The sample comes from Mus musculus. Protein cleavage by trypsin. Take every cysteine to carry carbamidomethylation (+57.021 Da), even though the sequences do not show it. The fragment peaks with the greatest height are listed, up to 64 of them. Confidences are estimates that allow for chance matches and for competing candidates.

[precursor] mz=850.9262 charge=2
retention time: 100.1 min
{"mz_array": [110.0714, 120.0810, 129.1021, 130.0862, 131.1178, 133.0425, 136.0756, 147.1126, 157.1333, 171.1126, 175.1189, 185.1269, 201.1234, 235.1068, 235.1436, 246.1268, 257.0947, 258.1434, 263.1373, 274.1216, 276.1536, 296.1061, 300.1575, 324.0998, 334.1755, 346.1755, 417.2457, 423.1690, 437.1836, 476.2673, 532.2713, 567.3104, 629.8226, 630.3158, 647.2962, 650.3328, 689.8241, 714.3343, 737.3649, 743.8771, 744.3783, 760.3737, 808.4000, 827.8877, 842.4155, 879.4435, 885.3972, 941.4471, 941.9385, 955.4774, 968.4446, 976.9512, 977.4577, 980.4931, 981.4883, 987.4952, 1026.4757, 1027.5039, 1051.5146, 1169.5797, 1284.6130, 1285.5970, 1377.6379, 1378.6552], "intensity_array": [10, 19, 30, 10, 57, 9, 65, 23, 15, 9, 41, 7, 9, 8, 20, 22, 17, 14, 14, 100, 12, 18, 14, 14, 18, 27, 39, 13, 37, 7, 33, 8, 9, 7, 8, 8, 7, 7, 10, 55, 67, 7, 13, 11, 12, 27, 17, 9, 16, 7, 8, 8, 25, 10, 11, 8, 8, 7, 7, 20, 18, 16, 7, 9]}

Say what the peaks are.
y1 +R at 175.1189 | y3 +LQ(+0.98) at 417.2457 | y4 +D at 532.2713 | y5 +D at 647.2962 | y6 +I at 760.3737 | y8 +NL at 987.4952 | y10(2+) +RD at 629.8226 | y12(2+) +VE at 743.8771 | b6 at 714.3343 | b10 at 1169.5797 | b11 +D at 1284.6130 | prec-17(2+) at 842.4155 | y12(2+) M+1 at 744.3783

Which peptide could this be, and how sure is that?
VDVERDNLIDDLQ(+0.98)R
P(correct): 0.98